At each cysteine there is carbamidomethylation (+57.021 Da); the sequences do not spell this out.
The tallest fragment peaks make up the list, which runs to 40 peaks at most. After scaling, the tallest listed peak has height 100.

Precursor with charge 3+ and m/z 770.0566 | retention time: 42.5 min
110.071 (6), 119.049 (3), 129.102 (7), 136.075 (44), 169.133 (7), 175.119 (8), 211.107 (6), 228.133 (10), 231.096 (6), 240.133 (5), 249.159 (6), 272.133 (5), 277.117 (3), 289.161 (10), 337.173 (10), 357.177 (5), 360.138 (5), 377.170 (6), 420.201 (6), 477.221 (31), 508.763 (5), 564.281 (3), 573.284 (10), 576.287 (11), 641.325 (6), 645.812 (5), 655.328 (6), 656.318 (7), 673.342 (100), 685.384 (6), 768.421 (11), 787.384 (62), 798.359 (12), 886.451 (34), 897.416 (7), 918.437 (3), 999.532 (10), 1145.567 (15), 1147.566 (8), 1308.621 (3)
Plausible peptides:
  [+42.0106]-ESVKTVTTEEYLVNPVGMNR: probable, 90%
Mods: acetylation on the N-terminus
Elemental formula: C99H162N26O35S
Precursor mass error: +2.7 ppm
Share of listed intensity explained: 73%
Protein match: Sex comb on midleg-like protein 4 (SCML4, Q8N228)
Order not shown by the fragments: E1-Y11
Ion assignments:
110.071 6 ?
119.049 3 ?
129.102 7 ?
136.075 44 imm. Y
169.133 7 ?
175.119 8 y1
211.107 6 ?
228.133 10 ?
231.096 6 a2
240.133 5 ?
249.159 6 ?
272.133 5 y2-NH3
277.117 3 ?
289.161 10 y2
337.173 10 y6++
357.177 5 ?
360.138 5 internal TEE
377.170 6 ?
420.201 6 y3
477.221 31 y4
508.763 5 ?
564.281 3 ?
573.284 10 y10-NH3++
576.287 11 y5
641.325 6 ?
645.812 5 ?
655.328 6 ?
656.318 7 y6-NH3
673.342 100 y6
685.384 6 ?
768.421 11 ?
787.384 62 y7
798.359 12 ?
886.451 34 y8
897.416 7 ?
918.437 3 ?
999.532 10 y9
1145.567 15 y10-NH3
1147.566 8 ?
1308.621 3 ?

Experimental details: The sample was obtained from Homo sapiens. Precursors were fragmented using HCD.